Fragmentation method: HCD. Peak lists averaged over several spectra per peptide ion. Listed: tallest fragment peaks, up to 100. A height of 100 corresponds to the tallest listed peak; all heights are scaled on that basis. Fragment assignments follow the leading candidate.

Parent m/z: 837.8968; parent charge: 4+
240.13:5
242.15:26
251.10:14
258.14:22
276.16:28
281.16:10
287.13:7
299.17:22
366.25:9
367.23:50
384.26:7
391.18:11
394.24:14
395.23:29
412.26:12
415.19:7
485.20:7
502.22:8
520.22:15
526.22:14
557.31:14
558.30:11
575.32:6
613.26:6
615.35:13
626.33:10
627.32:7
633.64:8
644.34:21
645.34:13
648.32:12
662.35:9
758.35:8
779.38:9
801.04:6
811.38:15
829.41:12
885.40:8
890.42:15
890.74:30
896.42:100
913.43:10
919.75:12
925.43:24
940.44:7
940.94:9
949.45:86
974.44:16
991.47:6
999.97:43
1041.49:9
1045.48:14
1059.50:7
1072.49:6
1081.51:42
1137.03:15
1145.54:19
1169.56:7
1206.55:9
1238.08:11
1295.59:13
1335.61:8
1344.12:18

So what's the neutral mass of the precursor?
Take the m/z, subtract 1.00728, multiply what remains by 4, and you get 3347.558 Da.

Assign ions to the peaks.
- 242.15: b2
- 251.10: internal YS
- 258.14: y2-H2O
- 276.16: y2
- 281.16: b3-H2O
- 299.17: b3
- 384.26: a4
- 391.18: y3
- 394.24: b4-H2O
- 395.23: b4-NH3
- 412.26: b4
- 502.22: y4-H2O
- 520.22: y4
- 526.22: internal PN[+0.9840]GQQ
- 557.31: b5-H2O
- 558.30: b5-NH3
- 575.32: b5
- 644.34: b6-H2O
- 645.34: b6-H2O 13C
- 648.32: y5
- 662.35: b6
- 779.38: y12(2+)
- 811.38: y6
- 896.42: y22(3+)
- 913.43: b9-H2O
- 925.43: y23(3+)
- 940.44: y15-H2O(2+)
- 940.94: y15-NH3(2+)
- 949.45: y15(2+)
- 974.44: y7
- 991.47: y16-NH3(2+)
- 999.97: y16(2+)
- 1041.49: b10-H2O
- 1045.48: y8
- 1059.50: b10
- 1072.49: y17-H2O(2+)
- 1081.51: y17(2+)
- 1137.03: y18-NH3(2+)
- 1145.54: y18(2+)
- 1169.56: b11-H2O
- 1238.08: y20(2+)
- 1295.59: y21(2+)
- 1335.61: y22-NH3(2+)
- 1344.12: y22(2+)

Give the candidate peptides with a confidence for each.
QIGIYSPN[+0.9840]GQQYTPQDREQVAYYKEDEK (0.99)

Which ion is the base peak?
What appears at m/z 896.42 is y22(3+), namely the last 22 residues (PNGQQYTPQDREQVAYYKEDEK), charge 3+.